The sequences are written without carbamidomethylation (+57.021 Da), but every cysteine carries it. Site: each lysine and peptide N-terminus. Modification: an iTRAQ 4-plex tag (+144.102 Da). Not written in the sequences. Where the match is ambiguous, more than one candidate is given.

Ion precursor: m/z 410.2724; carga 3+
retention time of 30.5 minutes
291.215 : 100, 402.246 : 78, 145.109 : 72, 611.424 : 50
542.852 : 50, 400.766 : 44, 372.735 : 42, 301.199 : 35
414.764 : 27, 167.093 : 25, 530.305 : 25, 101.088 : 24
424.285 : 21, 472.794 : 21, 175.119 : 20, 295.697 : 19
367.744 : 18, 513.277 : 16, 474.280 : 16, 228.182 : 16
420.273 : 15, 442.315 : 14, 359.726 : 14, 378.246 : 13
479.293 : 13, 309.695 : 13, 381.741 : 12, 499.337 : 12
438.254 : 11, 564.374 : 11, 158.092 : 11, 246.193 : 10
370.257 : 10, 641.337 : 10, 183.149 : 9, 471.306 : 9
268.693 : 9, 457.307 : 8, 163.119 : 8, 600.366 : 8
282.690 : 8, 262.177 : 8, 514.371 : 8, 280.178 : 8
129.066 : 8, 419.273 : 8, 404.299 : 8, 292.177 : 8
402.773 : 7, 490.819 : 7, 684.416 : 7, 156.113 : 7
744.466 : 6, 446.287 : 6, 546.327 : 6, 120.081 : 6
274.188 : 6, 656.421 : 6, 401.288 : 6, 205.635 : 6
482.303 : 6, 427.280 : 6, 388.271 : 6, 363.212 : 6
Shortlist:
  SNKPIILR (99%)
Molecular formula: C50[13C]6H101N15[15N]2O13
Precursor mass error: +3.8 ppm
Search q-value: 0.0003
Species: Homo sapiens
Precursor neutral mass: 1227.795 Da
Stretches of unproven order: none
Explained peaks: {"whole tag": 145.11, "y1-NH3": 158.09, "y1": 175.12, "b3++": 309.70, "y3": 401.29, "b5++": 414.76, "y6++": 442.32, "b6++": 471.31, "y7-NH3++": 490.82, "y7++": 499.34, "y4": 514.37, "b3-H2O": 600.37, "y5": 611.42}

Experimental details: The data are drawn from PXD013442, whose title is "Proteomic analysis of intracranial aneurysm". Species of origin: Homo sapiens. Experimental condition: material: brain vessel tissue; groups in itraq mix: control and three intracranial aneurysm subgroups (pooled). Digestion was done with trypsin. Data were collected with HCD fragmentation on LTQ Orbitrap.